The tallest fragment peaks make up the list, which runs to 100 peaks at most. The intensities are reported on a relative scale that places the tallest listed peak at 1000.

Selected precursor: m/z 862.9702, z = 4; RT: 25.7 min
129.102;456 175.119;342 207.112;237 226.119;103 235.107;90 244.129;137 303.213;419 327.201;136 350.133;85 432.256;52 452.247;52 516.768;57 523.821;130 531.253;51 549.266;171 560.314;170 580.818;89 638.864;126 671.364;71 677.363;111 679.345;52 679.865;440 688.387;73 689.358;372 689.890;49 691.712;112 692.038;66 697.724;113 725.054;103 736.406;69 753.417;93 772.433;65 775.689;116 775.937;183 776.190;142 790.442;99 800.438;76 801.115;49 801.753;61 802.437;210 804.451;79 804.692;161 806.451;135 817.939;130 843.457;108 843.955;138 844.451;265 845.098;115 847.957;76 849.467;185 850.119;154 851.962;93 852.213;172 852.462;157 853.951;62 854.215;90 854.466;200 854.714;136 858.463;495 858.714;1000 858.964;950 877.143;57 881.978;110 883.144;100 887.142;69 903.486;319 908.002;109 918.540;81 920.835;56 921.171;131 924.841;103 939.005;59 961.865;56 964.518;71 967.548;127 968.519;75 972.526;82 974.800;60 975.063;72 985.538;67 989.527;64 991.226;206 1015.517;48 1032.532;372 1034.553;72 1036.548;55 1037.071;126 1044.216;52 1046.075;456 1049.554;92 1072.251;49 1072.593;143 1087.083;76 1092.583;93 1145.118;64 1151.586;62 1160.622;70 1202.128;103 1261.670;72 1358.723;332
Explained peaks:
175.119	y1
207.112	a2
235.107	b2
244.129	int(DK)
303.213	y2
327.201	int(PTK)
350.133	b3
432.256	y3
452.247	y7++
516.768	y8++
523.821	b9++
531.253	b5-H2O
549.266	b5
560.314	y4
580.818	y9++
638.864	b11++
677.363	b6
679.865	y11++
689.358	y5
697.724	b18+++
725.054	y18+++
736.406	y12++
753.417	b13++
772.433	b7-H2O
775.689	y26++++
775.937	y26++++ M+1
776.190	y26++++ M+2
790.442	b7
801.753	y20+++
802.437	y6
804.451	y27++++
806.451	b21+++
817.939	b14++
843.955	y14++
844.451	y21+++
849.467	b22+++
858.463	p-H2O++++
858.714	p-NH3++++
858.964	p-NH3++++ M+1
881.978	b15++
883.144	b23+++
887.142	y22+++
903.486	y7
908.002	y15++
918.540	b8
920.835	b24+++
921.171	b24+++ M+1
924.841	y23+++
939.005	b16++
967.548	y24+++
972.526	y16++
989.527	b17++
991.226	y25+++
1015.517	y8-NH3
1032.532	y8
1036.548	y17++
1037.071	b18-H2O++
1046.075	b18++
1049.554	b27+++
1072.251	y27+++
1072.593	y27+++ M+1
1087.083	y18++
1145.118	b20++
1151.586	y19++
1160.622	y9
1202.128	y20++
1261.670	y10
1358.723	y11
First choice: SFDKAKLKKTETQEKNTLPTKETIEQEKR [99%]
Elemental formula: C149H254N42O51
Theoretical neutral mass: 3447.8573 Da
Protein match: Thymosin beta-10 (TMSB10, P63313)
Protein positions: 12-40
Measured neutral mass: 3447.852 Da

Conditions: Species: Homo sapiens. Sample conditions: material: cell lysate; method: SILAC, Q Exactive; silac pair: MCF-10A vs MCF-7. Fragmentation was done with HCD.